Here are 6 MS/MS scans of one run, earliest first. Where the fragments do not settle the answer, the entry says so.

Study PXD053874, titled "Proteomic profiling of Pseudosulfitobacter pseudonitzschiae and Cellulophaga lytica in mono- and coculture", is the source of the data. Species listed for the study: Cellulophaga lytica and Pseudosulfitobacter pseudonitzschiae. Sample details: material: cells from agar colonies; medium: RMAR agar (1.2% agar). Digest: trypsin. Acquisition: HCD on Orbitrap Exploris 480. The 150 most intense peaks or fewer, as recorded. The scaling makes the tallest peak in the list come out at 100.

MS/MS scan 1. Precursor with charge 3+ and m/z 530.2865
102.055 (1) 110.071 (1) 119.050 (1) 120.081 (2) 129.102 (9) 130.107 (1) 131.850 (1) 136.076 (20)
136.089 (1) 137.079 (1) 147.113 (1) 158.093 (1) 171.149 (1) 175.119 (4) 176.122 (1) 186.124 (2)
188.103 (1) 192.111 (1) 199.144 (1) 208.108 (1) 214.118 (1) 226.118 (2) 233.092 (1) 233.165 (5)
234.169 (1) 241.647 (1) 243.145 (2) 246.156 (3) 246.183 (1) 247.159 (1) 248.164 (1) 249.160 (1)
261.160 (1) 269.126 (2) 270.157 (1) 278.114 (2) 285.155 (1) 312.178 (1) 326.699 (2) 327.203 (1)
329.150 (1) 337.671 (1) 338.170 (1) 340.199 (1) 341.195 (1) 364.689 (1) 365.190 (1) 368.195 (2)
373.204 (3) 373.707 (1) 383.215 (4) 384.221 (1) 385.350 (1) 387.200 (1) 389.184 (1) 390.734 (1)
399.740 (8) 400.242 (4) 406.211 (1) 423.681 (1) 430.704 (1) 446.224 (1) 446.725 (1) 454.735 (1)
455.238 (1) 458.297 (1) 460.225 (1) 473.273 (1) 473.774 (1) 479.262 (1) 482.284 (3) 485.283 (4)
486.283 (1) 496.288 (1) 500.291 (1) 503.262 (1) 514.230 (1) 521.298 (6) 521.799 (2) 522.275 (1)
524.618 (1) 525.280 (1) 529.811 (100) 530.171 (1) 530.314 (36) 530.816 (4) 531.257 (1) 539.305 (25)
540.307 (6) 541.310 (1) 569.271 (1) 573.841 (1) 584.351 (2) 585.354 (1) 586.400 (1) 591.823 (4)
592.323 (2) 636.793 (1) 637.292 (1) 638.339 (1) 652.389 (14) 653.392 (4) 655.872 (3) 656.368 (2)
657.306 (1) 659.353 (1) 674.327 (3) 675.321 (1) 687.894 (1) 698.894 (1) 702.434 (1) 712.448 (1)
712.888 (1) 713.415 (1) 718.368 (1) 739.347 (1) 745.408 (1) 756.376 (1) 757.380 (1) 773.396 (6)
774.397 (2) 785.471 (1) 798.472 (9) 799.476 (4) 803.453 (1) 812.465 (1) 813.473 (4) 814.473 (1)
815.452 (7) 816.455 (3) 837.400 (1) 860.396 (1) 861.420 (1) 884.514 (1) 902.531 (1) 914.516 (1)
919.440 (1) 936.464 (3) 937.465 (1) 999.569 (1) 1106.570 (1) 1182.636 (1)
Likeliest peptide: YNKPGNVYLGVAHR with an M+1 precursor (confidence 99%)
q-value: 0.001
Protein match: Pseudouridine synthase (Celly_2674, F0RAC8)
Position in protein: 54-67
Fragment ions: y5 (539.305), immonium Y (136.076), y6 (652.389), y7 (815.452), b7 (773.396), y5 13C (540.307), y11(2+) (591.823), y1 (175.119), y3 (383.215), y6 13C (653.392), y7 13C (816.455), y12(2+) (655.872), y4 (482.284), b6 (674.327), b8 (936.464), b7 13C (774.397), int. PGNV (368.195), y12(2+) 13C (656.368), int. PGN (269.126), int. NV-CO (186.124), int. NK (243.145), y11(2+) 13C (592.323), b2 (278.114), y6(2+) (326.699), immonium H (110.071), b7(2+) (387.200), y5-NH3 (522.275), b7-NH3 (756.376), immonium Y 13C (137.079), int. NKP (340.199), y2 (312.178), int. PGNVY (531.257), b9(2+) (525.280), b6-NH3 (657.306), y3 13C (384.221), y5(2+) (270.157), y11 (1182.636), b8 13C (937.465), b8-NH3 (919.440), y1-NH3 (158.093), b6(2+) (337.671), b6-NH3(2+) (329.150), y13(2+) (712.888), b3-NH3 (389.184), b6(2+) 13C (338.170), y6(2+) 13C (327.203), y4(2+) (241.647), y1 13C (176.122), b7-NH3 13C (757.380), y8 (914.516), b8-NH3(2+) (460.225), b10 (1106.570), y5 13C2 (541.310), b3 (406.211), b4 (503.262), int. NV (214.118), y3(2+) (192.111)

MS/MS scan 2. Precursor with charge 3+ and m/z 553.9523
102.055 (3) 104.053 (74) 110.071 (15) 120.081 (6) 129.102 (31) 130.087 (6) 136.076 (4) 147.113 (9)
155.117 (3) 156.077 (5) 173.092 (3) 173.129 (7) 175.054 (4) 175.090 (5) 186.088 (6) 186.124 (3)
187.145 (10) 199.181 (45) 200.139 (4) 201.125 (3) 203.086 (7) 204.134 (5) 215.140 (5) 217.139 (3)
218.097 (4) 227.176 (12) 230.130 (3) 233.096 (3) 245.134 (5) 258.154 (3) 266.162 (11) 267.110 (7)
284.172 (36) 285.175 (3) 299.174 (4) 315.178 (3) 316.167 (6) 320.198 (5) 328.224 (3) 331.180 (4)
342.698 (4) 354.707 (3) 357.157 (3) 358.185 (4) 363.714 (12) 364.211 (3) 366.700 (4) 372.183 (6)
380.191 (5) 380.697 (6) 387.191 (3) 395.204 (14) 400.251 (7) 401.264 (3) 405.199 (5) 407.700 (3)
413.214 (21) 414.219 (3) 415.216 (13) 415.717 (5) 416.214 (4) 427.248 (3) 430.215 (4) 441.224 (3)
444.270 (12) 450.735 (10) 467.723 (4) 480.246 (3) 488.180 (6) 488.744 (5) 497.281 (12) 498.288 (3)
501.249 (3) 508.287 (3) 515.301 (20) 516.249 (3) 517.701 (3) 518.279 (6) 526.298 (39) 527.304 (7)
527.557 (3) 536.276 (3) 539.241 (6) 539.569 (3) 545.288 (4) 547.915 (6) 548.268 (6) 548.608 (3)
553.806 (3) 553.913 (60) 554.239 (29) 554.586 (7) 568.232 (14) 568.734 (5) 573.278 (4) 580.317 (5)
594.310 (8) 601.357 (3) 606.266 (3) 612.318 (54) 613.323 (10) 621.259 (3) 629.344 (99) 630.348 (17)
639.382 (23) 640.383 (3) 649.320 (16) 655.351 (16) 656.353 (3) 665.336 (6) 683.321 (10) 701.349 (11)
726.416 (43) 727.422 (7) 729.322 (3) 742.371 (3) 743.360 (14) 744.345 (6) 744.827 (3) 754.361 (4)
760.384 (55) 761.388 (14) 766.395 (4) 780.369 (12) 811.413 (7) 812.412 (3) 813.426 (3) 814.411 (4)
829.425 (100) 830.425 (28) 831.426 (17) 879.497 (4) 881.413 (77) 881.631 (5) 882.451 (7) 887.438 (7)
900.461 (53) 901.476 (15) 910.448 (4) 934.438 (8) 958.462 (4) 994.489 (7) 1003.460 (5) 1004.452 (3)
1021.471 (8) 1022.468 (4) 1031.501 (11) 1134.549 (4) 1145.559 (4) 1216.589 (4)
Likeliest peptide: KAMLANMACSLIEHK (confidence 90%)
Protein match: Large ribosomal subunit protein bL17 (rplQ, F0RF19)
Position in protein: 18-32
Fragment ions: y7 (829.425), b6 (629.344), immonium M (104.053), b7 (760.384), b6-NH3 (612.318), y8 (900.461), int. LI-CO (199.181), y6 (726.416), y4 (526.298), y2 (284.172), y1-H2O (129.102), prec(2+) (830.425), y5 (639.382), y3 (413.214), b5 (515.301), b6 13C (630.348), immonium H (110.071), y3-H2O (395.204), b7 13C (761.388), b7-NH3 (743.360), y7(2+) (415.216), y6(2+) (363.714), b4 (444.270), int. LI (227.176), y2-H2O (266.162), y9 (1031.501), b6-NH3 13C (613.323), y8(2+) (450.735), y1 (147.113), b10 (1021.471), b9 (934.438), y6 13C (727.422), y8-H2O (882.451), int. EH (267.110), y4 13C (527.304), y7-H2O (811.413), int. AM (203.086), int. SL-CO (173.129), b7(2+) (380.697), int. AML (316.167), b7-NH3(2+) (372.183), int. AN (186.088), y12(2+) (665.336), y1-NH3 (130.087), y5(2+) (320.198), y7(2+) 13C (415.717), int. IEH (380.191), b10-H2O (1003.460), int. ML (245.134), int. AM-CO (175.090), b2 (200.139), int. MLAN (430.215), y10 (1145.559), b10 13C (1022.468), b3 (331.180), y11 (1216.589), b9(2+) (467.723), int. AC (175.054), int. LAN (299.174), b11 (1134.549), y10(2+) (573.278), y2 13C (285.175), y5 13C (640.383), y3 13C (414.219), int. ML-CO (217.139), y9(2+) (516.249), int. SL (201.125), b7-H2O (742.371), immonium E (102.055), y4-H2O (508.287), b5(2+) (258.154), y6-H2O(2+) (354.707), b6(2+) (315.178), y7-H2O 13C (812.412), b8-NH3(2+) (407.700)

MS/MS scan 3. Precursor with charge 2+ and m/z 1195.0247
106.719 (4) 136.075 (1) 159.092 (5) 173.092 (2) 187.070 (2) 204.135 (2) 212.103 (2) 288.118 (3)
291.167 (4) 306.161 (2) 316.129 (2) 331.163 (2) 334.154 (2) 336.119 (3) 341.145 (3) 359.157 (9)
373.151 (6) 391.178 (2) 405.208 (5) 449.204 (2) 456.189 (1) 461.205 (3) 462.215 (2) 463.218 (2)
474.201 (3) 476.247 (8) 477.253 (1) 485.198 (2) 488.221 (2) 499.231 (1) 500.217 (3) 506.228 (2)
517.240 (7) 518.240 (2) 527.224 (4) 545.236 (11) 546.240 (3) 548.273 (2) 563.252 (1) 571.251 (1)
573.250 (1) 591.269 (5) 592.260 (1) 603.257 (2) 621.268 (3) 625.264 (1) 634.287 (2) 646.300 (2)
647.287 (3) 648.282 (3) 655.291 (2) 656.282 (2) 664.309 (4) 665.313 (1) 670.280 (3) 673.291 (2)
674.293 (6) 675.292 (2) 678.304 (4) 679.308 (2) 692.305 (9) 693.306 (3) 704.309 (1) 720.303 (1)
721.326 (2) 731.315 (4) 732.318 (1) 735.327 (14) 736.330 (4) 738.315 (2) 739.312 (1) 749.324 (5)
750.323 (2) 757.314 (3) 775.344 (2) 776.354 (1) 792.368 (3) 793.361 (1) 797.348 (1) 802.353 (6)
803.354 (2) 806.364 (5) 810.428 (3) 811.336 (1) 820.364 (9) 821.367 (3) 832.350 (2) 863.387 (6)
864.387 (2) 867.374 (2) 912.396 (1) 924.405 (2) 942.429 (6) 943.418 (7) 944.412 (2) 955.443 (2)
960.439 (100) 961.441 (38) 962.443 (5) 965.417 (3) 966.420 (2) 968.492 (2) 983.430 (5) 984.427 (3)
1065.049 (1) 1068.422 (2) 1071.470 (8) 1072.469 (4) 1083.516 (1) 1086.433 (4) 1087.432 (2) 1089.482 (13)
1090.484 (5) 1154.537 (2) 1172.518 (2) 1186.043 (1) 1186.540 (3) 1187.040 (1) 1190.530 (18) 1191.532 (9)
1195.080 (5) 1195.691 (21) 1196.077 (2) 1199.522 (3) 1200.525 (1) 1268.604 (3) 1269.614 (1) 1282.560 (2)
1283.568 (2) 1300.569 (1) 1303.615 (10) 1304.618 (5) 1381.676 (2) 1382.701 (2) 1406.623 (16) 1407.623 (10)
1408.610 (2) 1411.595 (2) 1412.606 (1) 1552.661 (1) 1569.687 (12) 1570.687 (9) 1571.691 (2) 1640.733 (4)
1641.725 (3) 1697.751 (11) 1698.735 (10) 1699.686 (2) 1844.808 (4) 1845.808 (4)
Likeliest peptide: TGEWFGAYC[+71.0371]LTEPGAGSDANSGK (confidence 50%) or TGEWFAGYC[+71.0371]LTEPGAGSDANSGK (confidence 40%)
Fragment ions, assuming the first: y11 (960.439), y11 13C (961.441), y13 (1190.530), y8 (735.327), y12 (1089.482), y14 (1303.615), y13 13C (1191.532), y12-H2O (1071.470), y5 (476.247), y11-NH3 (943.418), y10 (863.387), int. GEW (373.151), y11-H2O (942.429), b7 (749.324), y14 13C (1304.618), y4 (405.208), y12 13C (1090.484), y6 (591.269), y11 13C2 (962.443), immonium W (159.092), y9 (806.364), y7 (678.304), y3 (291.167), b9 (1086.433), b7-H2O (731.315), y16 (1640.733), y8 13C (736.330), y12-H2O 13C (1072.469), b4 (474.201), b5 (621.268), b3 (288.118), y16 13C (1641.725), b10 (1199.522), int. PGAGSD (485.198), int. WFGA (462.215), y2 (204.135), b12-H2O (1411.595), int. GE (187.070), int. WF-CO (306.161), int. WFG (391.178), y10 13C (864.387), b9 13C (1087.432), a7 (721.326), int. WF (334.154), y13-H2O (1172.518), y7 13C (679.308), int. EW (316.129), b7 13C (750.323), b11-H2O (1282.560), b11-H2O 13C (1283.568), b9-H2O (1068.422), b5-H2O (603.257), b8 (912.396), y5 13C (477.253), b10 13C (1200.525), b11 (1300.569), immonium Y (136.075), b7-H2O 13C (732.318), b4-H2O (456.189), b12-H2O 13C (1412.606)

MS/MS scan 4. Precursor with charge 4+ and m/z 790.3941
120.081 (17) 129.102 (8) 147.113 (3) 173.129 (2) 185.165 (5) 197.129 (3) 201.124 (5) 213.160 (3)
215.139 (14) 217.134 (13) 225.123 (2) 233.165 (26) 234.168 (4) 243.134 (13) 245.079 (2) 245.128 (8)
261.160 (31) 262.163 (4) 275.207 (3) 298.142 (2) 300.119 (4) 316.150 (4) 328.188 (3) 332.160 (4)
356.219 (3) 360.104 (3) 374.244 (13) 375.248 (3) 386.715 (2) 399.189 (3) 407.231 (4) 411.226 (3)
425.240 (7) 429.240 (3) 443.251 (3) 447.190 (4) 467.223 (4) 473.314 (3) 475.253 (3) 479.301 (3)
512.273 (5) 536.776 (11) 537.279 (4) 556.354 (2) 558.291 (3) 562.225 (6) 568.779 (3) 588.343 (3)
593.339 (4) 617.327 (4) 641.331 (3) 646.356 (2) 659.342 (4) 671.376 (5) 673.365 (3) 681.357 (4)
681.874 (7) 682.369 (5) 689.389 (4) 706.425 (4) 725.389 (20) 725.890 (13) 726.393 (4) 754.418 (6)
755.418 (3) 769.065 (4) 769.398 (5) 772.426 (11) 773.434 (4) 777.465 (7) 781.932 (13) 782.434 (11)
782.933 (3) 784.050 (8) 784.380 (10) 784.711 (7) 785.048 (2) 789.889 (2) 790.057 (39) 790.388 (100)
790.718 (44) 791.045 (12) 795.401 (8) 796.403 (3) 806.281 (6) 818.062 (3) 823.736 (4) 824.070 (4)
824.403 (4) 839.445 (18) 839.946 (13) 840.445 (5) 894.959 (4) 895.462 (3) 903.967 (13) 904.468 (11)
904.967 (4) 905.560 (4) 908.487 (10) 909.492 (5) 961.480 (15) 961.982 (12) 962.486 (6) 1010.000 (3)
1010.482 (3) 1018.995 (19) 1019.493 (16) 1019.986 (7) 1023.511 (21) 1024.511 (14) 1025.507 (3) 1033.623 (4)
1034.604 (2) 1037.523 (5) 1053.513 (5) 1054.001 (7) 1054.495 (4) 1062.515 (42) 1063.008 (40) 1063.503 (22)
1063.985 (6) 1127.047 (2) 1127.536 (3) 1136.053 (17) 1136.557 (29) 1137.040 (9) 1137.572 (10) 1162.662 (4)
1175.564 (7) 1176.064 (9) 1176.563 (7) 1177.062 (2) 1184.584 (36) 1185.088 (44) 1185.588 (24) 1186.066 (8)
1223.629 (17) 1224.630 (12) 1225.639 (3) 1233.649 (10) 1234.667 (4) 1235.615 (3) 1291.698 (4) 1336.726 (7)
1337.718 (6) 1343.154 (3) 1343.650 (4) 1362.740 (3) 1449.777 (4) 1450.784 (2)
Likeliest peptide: IFLVDTTPFSDDEDLSAEEQKALNGFKK with an M+1 precursor (confidence 99%)
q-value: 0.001
Protein match: Peptide deformylase (def, F0RFG8)
Position in protein: 57-84
Fragment ions: y21(2+) 13C (1185.088), y19(2+) (1062.515), y19(2+) 13C (1063.008), y21(2+) (1184.584), b2 (261.160), y20(2+) 13C (1136.557), a2 (233.165), y21(2+) 13C2 (1185.588), y19(2+) 13C2 (1063.503), y13(2+) (725.389), y18(2+) (1018.995), y15(2+) (839.445), y20(2+) (1136.053), immonium F (120.081), y18(2+) 13C (1019.493), y17(2+) (961.480), b3 (374.244), y13(2+) 13C (725.890), y16(2+) (903.967), int. PF-CO (217.134), y14(2+) (781.932), y15(2+) 13C (839.946), y17(2+) 13C (961.982), y14(2+) 13C (782.434), b7-H2O (772.426), y16(2+) 13C (904.468), y21-H2O(2+) 13C (1176.064), int. PF (245.128), y1-H2O (129.102), y12(2+) (681.874), y21-H2O(2+) (1175.564), y7 (777.465), y19-NH3(2+) (1054.001), y21-H2O(2+) 13C2 (1176.563), y18(2+) 13C2 (1019.986), y17(2+) 13C2 (962.486), y19-H2O(2+) (1053.513), y15(2+) 13C2 (840.445), int. LV-CO (185.165), b6-H2O (671.376), int. LS (201.124), b7-H2O 13C (773.434), y13(2+) 13C2 (726.393), b2 13C (262.163), y5 (593.339), y6 (706.425), y22(3+) 13C (824.070), int. PFSD (447.190), y10 (1162.662), y13 (1449.777), y16(2+) 13C2 (904.967), y9 (1033.623), y22(3+) 13C2 (824.403), y19-NH3(2+) 13C (1054.495), b6 (689.389), int. PFS (332.160), int. VDT (316.150), a2 13C (234.168), y16-H2O(2+) (894.959), y22(3+) (823.736), y8 (905.560), y11 (1291.698), y18-NH3(2+) (1010.482), y12-NH3(2+) (673.365), y2 (275.207), int. LVD (328.188), int. FLVD (475.253), y4 (479.301), int. LV (213.160), b5 (588.343), y1 (147.113), y14(2+) 13C2 (782.933), b4 (473.314), y18-H2O(2+) (1010.000), y17(3+) (641.331), b3 13C (375.248), int. DDE (360.104), y12 (1362.740), y16-H2O(2+) 13C (895.462), int. LS-CO (173.129), y13 13C (1450.784), y11(2+) (646.356), y20-H2O(2+) (1127.047), int. DE (245.079), y21-H2O(2+) 13C3 (1177.062), int. VDT-H2O (298.142)

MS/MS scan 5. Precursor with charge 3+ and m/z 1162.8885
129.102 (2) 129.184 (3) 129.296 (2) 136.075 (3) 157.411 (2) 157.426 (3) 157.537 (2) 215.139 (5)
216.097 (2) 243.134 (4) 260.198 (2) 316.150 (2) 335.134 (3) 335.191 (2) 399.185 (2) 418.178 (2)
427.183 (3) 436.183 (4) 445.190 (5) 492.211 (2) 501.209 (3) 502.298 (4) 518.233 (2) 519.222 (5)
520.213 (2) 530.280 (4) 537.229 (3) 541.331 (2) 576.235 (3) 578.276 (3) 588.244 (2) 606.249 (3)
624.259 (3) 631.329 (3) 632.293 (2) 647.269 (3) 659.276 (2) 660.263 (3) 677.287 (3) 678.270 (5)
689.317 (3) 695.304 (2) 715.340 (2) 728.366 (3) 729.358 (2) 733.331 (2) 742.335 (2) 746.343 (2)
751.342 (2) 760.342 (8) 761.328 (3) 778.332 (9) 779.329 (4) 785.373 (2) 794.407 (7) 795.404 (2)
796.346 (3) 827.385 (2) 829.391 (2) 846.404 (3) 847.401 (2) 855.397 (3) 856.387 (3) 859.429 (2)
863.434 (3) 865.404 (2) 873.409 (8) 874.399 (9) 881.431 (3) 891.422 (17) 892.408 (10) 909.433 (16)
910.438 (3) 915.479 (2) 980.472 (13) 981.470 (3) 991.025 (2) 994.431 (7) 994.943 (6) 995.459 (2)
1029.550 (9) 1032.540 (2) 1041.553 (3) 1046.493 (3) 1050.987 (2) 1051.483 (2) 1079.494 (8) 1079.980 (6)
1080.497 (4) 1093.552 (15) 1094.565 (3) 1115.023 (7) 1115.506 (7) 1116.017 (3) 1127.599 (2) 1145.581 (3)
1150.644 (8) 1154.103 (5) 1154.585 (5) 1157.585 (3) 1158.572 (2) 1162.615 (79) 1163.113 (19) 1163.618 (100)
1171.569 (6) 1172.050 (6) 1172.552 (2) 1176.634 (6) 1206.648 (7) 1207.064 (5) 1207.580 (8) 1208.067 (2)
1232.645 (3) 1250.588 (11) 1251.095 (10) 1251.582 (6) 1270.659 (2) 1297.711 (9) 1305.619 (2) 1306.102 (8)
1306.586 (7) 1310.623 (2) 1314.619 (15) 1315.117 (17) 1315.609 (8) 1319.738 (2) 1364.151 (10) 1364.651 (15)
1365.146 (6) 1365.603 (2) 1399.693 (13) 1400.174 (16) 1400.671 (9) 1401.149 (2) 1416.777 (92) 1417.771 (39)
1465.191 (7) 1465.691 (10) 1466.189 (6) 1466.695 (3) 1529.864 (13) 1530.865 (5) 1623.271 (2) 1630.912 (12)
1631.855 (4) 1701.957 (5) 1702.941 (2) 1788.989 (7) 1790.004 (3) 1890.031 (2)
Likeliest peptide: LESDLMAVQSALAGIGYDTGRYEGFTYGGESTK (confidence 90%)
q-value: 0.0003
Protein match: TonB-dependent receptor plug (Celly_0308, F0RHN4)
Position in protein: 323-355
Fragment ions: y25(2+) 13C (1315.117), y25(2+) (1314.619), y26(2+) 13C (1364.651), y27(2+) (1399.693), y24(2+) (1250.588), y26(2+) (1364.151), y24(2+) 13C (1251.095), y28(2+) 13C (1465.691), y20(2+) (1079.494), y25(2+) 13C2 (1315.609), b7 (760.342), y25-NH3(2+) (1306.102), y18(2+) (994.431), y21(2+) (1115.023), y28(2+) (1465.191), y28(2+) 13C2 (1466.189), y22(2+) (1171.569), y26(2+) 13C2 (1365.146), y23(2+) (1207.064), a2 (215.139), b4 (445.190), b2 (243.134), y28(2+) 13C3 (1466.695), y6 (578.276), b4-H2O (427.183), b6 (689.317), immonium Y (136.075), y10 (1046.493), int. SDL (316.150), y25-H2O(2+) (1305.619), b8 (859.429), y3 (335.191), y19(2+) (1050.987), y19(2+) 13C (1051.483), y1-H2O (129.102), b7-H2O (742.335)

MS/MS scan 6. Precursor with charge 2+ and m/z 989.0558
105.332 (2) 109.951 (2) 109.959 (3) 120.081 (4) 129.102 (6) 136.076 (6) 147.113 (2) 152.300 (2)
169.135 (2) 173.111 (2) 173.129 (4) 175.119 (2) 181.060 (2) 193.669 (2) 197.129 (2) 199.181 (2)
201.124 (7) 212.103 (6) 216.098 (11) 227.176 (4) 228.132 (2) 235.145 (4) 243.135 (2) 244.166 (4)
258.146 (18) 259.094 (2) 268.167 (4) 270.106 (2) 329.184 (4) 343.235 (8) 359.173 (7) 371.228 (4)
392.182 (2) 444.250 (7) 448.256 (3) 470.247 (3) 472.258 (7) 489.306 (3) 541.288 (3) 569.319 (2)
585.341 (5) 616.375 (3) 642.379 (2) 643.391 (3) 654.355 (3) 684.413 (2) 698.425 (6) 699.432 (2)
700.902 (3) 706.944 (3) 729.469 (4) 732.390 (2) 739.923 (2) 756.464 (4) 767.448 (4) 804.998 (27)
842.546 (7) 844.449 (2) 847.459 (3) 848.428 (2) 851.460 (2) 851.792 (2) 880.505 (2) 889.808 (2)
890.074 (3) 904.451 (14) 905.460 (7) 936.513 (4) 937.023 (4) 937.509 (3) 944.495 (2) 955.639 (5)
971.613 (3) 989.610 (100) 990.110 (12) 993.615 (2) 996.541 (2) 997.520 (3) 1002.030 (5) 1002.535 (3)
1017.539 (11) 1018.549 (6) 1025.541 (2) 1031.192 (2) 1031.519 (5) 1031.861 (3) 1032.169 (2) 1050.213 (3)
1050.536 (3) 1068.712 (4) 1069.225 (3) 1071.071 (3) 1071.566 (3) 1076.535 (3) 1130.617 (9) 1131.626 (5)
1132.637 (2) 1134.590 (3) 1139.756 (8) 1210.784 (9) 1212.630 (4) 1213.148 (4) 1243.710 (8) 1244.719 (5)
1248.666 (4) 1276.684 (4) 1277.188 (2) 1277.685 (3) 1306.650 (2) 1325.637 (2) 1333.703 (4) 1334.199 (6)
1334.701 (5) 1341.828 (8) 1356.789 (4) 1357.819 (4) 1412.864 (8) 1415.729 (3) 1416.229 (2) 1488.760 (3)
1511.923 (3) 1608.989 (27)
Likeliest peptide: VYPNFLLLIGDNGIGFPK (confidence 90%)
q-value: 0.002
Protein match: histidine kinase (Celly_3115, F0RDX7)
Position in protein: 454-471
Fragment ions: y9 (904.451), y10 (1017.539), y11 (1130.617), y12 (1243.710), y9 13C (905.460), y1-H2O (129.102), y10 13C (1018.549), immonium Y (136.076), y12 13C (1244.719), y11 13C (1131.626), a2 (235.145), y2 (244.166), immonium F (120.081), y13 (1356.789), y4 (448.256), b7 (847.459), y11 13C2 (1132.637), y7 (732.390), y1 (147.113)